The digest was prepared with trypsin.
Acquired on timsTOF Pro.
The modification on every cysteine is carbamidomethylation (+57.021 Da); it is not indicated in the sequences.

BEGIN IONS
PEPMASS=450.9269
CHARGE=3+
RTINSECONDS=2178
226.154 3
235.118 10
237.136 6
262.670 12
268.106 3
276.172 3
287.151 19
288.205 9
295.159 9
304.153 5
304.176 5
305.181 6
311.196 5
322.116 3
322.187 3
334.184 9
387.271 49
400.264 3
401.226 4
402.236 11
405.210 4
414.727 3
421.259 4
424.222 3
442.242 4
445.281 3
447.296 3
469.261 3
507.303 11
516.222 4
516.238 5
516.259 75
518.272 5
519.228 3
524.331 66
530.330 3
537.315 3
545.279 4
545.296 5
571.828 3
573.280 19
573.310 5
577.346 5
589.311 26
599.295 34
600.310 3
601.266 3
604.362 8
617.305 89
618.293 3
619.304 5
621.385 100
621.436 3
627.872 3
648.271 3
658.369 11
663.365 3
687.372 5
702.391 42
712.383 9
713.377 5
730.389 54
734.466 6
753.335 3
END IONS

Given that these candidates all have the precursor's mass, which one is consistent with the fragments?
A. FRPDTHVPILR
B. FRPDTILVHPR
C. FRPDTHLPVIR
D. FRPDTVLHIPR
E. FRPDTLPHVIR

Answer: E

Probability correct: 99%
Assigned peaks:
internal PH 235.12
internal HV 237.14
y4^2 262.67
b2-NH3 287.15
y2 288.21
b2 304.18
y5^2 311.20
y3 387.27
b3 401.23
y4-NH3 507.30
b4 516.26
y4 524.33
a5 589.31
b5-H2O 599.30
y5-NH3 604.36
b5 617.31
y5 621.39
a6 702.39
b6-H2O 712.38
b6 730.39
y6 734.47